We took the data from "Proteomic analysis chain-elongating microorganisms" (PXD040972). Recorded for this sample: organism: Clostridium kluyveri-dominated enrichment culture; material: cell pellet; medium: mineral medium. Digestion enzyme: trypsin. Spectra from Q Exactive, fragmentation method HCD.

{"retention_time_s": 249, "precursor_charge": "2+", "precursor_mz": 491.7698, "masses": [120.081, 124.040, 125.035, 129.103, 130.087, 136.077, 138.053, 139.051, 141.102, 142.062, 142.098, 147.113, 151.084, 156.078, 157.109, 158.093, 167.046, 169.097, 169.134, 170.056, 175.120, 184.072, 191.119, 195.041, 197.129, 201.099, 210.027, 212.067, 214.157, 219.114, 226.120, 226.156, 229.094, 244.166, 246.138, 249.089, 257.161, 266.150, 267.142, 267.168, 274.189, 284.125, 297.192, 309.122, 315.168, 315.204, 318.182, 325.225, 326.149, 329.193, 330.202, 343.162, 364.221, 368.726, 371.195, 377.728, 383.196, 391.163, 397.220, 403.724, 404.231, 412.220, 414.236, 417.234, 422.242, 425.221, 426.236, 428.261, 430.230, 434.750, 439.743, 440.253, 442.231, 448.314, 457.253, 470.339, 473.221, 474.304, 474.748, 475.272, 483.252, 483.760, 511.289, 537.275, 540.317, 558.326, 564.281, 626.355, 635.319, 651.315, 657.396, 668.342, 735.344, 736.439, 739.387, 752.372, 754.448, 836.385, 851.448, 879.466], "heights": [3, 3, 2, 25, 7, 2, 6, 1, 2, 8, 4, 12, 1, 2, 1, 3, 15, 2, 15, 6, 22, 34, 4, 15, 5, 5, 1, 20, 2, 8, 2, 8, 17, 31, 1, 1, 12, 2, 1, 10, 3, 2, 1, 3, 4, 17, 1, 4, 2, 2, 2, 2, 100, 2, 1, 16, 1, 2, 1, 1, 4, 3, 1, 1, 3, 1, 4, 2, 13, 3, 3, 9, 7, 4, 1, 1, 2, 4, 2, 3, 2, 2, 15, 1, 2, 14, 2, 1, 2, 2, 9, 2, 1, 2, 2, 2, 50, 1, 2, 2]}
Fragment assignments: y1-H2O+ 129.103; y1-NH3+ 130.087; y1+ 147.113; a2+ 201.099; b2-NH3+ 212.067; y2-H2O+ 226.156; b2+ 229.094; y2+ 244.166; int(DAP) 284.125; y3-H2O+ 297.192; b3-NH3+ 309.122; int(KDA) 315.168; y3+ 315.204; int(PVK) 325.225; b3+ 326.149; y7-H2O++ 368.726; y7++ 377.728; a4+ 397.220; y4-H2O+ 412.220; int(VKDA) 414.236; b4+ 425.221; y8-NH3++ 426.236; y4+ 430.230; y8++ 434.750; int(PVKD) 440.253; precursor-NH3++ 483.252; int(PVKDA) 511.289; y5-H2O+ 540.317; y5+ 558.326; b6-NH3+ 651.315; y6+ 657.396; b6+ 668.342; y7-H2O+ 736.439; y7+ 754.448
Likeliest peptide: NNPVKDAPK
Confidence in the match: 0.99
Alternative assignments: none found
Elemental formula: C42H71N13O14 | Precursor error: +0.7 ppm | Cleavages seen: 8 of 8 | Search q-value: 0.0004 | Observed mass: 981.525 Da | Residues the ladder does not order: none